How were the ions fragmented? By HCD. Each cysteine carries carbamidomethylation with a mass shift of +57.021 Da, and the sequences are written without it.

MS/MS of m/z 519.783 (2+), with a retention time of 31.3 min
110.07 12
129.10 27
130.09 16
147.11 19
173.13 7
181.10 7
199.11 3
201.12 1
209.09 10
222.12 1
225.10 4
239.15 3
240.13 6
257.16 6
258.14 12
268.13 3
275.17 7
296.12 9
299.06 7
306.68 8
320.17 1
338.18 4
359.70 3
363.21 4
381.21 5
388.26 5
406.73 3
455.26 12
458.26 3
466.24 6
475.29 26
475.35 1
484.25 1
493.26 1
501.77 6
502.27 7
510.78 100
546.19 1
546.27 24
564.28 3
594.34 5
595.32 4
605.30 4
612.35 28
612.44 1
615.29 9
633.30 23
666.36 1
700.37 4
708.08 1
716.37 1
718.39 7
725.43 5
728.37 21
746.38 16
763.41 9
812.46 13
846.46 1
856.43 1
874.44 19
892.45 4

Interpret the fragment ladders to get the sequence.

The 2+ precursor ion, m/z 519.783, has neutral mass 1037.551 Da.

y ladder, starting at 19.018 for water plus a proton, read from the C-terminus:
y1 147.11: +128.09 = K
y2 275.17: +128.06 = Q
y3 388.26: +113.09 = L/I
y4 475.29: +87.03 = S
y5 612.35: +137.06 = H
y6 725.43: +113.08 = L/I
y7 812.46: +87.03 = S
Intact peptide (MH+) less the final y ion: 226.10 = a gap that may be E + P (this step gives no order)

We read the b series from the N-terminus, starting from a proton (1.007):
b(n) 564.28: +563.27 = an unresolved gap
b(n) 892.45: +328.17 = an unresolved gap
Remaining mass between the last b ion and MH+ - H2O: 128.10 = K

Result: (226.10 Da)SLHSLQK, incomplete where a mass is shown. Each L may be isoleucine.

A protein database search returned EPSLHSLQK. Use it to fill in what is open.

226.10 Da is EP, whose residues add up to 226.095.
Its calculated mass is 1037.551 Da, and the precursor gives 1037.551.

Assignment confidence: 0.99
Peaks accounted for: 147.11 is y1; 275.17 is y2; 388.26 is y3; 475.29 is y4; 612.35 is y5; 306.68 is y5 2+; 725.43 is y6; 812.46 is y7; 406.73 is y7 2+; 455.26 is y8 2+; 564.28 is b5; 892.45 is b8; 129.10 is y1-H2O; 130.09 is y1-NH3; 257.16 is y2-H2O; 258.14 is y2-NH3; 458.26 is y4-NH3; 594.34 is y5-H2O; 595.32 is y5-NH3; 209.09 is b2-H2O; 296.12 is b3-H2O; 546.27 is b5-H2O; 633.30 is b6-H2O; 746.38 is b7-H2O; 874.44 is b8-H2O; 199.11 is a2; 510.78 is precursor-H2O 2+; 173.13 is SL-CO internal; 201.12 is SL internal; 225.10 is HS internal; 320.17 is SLH-H2O internal; 338.18 is SLH internal; 466.24 is HSLQ internal; 110.07 is Imm-H